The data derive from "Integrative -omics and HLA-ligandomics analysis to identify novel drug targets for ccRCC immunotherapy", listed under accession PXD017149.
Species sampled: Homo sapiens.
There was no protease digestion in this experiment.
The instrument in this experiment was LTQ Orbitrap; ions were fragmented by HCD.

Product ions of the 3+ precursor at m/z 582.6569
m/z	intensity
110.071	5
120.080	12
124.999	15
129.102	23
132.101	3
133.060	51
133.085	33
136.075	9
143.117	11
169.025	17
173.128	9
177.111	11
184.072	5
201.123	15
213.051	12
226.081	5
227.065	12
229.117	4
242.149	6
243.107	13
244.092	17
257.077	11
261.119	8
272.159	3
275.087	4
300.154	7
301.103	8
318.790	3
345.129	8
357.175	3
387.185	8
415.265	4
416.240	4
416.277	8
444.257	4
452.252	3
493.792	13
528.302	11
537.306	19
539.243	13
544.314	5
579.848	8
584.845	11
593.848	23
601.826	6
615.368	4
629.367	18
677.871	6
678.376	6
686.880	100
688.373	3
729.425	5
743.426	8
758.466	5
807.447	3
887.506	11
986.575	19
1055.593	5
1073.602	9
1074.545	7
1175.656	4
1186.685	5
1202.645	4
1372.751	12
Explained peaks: 133.060 is y1 +N, 261.119 is y2 +Q, 758.466 is b7, 887.506 is b8 +E, 444.257 is b8^2, 986.575 is b9 +V, 493.792 is b9^2, 1073.602 is b10 +S, 537.306 is b10^2, 1186.685 is b11 +L, 593.848 is b11^2, 629.367 is b12^2 +A, 1372.751 is b13 +D, 686.880 is b13^2, 743.426 is b14^2 +L, 807.447 is b15^2 +Q, 243.107 is y2-H2O, 244.092 is y2-NH3, 357.175 is y3-NH3, 1055.593 is b10-H2O, 528.302 is b10-H2O^2, 584.845 is b11-H2O^2, 677.871 is b13-H2O^2, 143.117 is a2, 173.128 is internal-SL-CO, 201.123 is internal-SL, 229.117 is internal-EV, 242.149 is internal-LQ, 272.159 is internal-SLA, 300.154 is internal-LAD, 387.185 is internal-SLAD, 120.080 is Imm-F, 678.376 is b13-H2O^2+i
Suggested sequence: GLKGRVFEVSLADLQN - 0.99
Calculated mass: 1744.9472 Da
Bond coverage: 9 of 15
Protein: Small ribosomal subunit protein eS1 (RPS3A, P61247)
Residues: 61-76
Measured neutral mass: 1744.949 Da
Order not fixed by the main ion series: G1-F7